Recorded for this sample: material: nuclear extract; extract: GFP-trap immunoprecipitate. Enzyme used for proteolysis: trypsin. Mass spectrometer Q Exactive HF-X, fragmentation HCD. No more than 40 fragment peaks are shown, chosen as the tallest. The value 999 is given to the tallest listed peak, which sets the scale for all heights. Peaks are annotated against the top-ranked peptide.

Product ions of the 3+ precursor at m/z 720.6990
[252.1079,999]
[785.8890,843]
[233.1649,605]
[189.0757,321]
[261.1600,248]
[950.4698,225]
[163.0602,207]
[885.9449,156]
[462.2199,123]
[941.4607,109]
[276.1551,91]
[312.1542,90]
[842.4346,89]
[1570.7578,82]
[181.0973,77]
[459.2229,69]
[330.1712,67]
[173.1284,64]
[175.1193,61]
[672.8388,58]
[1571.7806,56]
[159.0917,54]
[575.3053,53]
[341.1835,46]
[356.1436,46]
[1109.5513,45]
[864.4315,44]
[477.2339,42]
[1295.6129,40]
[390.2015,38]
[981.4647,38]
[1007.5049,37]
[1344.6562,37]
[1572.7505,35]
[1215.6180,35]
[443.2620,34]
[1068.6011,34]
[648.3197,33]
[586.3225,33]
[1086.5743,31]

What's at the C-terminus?
K (lysine).

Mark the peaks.
- 276.1551: y2 +EK
- 462.2199: y4 +GE
- 575.3053: y5 +L
- 1086.5743: y9
- 1215.6180: y10 +E
- 1344.6562: y11 +E
- 672.8388: y11++
- 1570.7578: y13 +PE
- 785.8890: y13++
- 842.4346: y14++ +L
- 885.9449: y15++ +S
- 950.4698: y16++ +E
- 261.1600: b2 +FL
- 390.2015: b3 +E
- 477.2339: b4 +S
- 1007.5049: b17++
- 941.4607: y16-H2O++
- 459.2229: b4-H2O
- 233.1649: a2
- 356.1436: int PEE

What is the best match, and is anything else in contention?
FLESLPEEEQQRVLGEEK
ID confidence: 0.99

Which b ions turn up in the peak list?
b2, b3, b4 and b17.

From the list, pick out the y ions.
y2, y4, y5, y9, y10, y11, y13, y14, y15 and y16.

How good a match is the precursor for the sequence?
That is an error of +0.3 ppm, since the calculated m/z is 720.6988.